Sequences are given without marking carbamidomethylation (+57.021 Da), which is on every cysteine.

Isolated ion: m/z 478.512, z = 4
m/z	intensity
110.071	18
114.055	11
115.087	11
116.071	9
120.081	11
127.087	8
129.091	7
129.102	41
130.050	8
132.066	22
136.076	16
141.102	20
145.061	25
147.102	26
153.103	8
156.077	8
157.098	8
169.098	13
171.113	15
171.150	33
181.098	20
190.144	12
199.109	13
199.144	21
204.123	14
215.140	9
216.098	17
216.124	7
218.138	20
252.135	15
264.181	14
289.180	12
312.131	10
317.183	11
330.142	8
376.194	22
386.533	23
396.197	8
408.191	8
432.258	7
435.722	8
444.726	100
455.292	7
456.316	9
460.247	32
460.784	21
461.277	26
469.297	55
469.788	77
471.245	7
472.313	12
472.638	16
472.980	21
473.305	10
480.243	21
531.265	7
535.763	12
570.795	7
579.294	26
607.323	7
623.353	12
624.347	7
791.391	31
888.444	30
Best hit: VVLNGGTIPTAPPSHTGRH
Conf.: very likely
Mods: none; Elemental formula: C83H135N27O25; Theoretical neutral mass: 1910.0122 Da; Cleavages seen: 6 of 18; From protein: G-protein coupled receptor family C group 5 member B (GPRC5B, Q9NZH0); Order not fixed by the main ion series: L3-I8, P9-T10, P13-R18
Peak annotations:
110.071	18	H immonium
114.055	11	unassigned
115.087	11	unassigned
116.071	9	unassigned
120.081	11	unassigned
127.087	8	unassigned
129.091	7	unassigned
129.102	41	unassigned
130.050	8	unassigned
132.066	22	unassigned
136.076	16	unassigned
141.102	20	unassigned
145.061	25	unassigned
147.102	26	unassigned
153.103	8	unassigned
156.077	8	y1
157.098	8	unassigned
169.098	13	unassigned
171.113	15	unassigned
171.150	33	a2
181.098	20	unassigned
190.144	12	unassigned
199.109	13	unassigned
199.144	21	b2
204.123	14	unassigned
215.140	9	unassigned
216.098	17	int. GGT
216.124	7	unassigned
218.138	20	unassigned
252.135	15	unassigned
264.181	14	unassigned
289.180	12	unassigned
312.131	10	unassigned
317.183	11	unassigned
330.142	8	int. NGGT
376.194	22	unassigned
386.533	23	y11(3+)
396.197	8	y7(2+)
408.191	8	unassigned
432.258	7	unassigned
435.722	8	y8-H2O(2+)
444.726	100	y8(2+)
455.292	7	unassigned
456.316	9	unassigned
460.247	32	unassigned
460.784	21	unassigned
461.277	26	unassigned
469.297	55	unassigned
469.788	77	unassigned
471.245	7	y9-H2O(2+)
472.313	12	unassigned
472.638	16	unassigned
472.980	21	unassigned
473.305	10	unassigned
480.243	21	y9(2+)
531.265	7	unassigned
535.763	12	unassigned
570.795	7	unassigned
579.294	26	y11(2+)
607.323	7	unassigned
623.353	12	b7-H2O
624.347	7	unassigned
791.391	31	y7
888.444	30	y8

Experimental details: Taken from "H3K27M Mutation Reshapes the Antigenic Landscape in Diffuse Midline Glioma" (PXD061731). The biological source of the sample is Homo sapiens. Sample preparation did not include digestion with a protease. Fragmentation: HCD; instrument: Orbitrap Exploris 480.